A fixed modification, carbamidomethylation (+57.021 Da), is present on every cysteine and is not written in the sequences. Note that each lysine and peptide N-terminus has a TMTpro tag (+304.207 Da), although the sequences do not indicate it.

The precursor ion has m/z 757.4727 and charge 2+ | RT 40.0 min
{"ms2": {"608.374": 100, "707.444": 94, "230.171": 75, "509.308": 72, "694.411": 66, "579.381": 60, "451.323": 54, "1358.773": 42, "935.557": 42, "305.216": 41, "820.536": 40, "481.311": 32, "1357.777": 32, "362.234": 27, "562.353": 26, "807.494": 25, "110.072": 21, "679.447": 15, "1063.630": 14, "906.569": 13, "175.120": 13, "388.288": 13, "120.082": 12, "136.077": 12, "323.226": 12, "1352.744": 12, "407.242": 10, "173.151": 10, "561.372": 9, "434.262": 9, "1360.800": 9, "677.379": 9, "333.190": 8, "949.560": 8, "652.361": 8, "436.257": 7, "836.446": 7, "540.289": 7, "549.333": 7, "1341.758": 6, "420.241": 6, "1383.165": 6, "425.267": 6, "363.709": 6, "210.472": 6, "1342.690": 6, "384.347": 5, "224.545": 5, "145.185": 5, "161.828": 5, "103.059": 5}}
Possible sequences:
1. IEFLQQK: 0.65
2. GFVVINQK via the M+1 peak: 0.10
Measured neutral mass: 1512.931 Da
Identified fragments (first sequence): 451.32 is y1, 579.38 is y2, 707.44 is y3, 820.54 is y4, 694.41 is b3, 807.49 is b4, 935.56 is b5, 1063.63 is b6, 561.37 is y2-H2O, 562.35 is y2-NH3, 120.08 is F immonium, 305.22 is tag ion

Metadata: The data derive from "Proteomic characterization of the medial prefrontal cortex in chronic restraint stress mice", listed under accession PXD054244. Material from Mus musculus was analysed. Sample conditions: material: medial prefrontal cortex. The digesting enzyme was trypsin. Acquired on Orbitrap Fusion Lumos.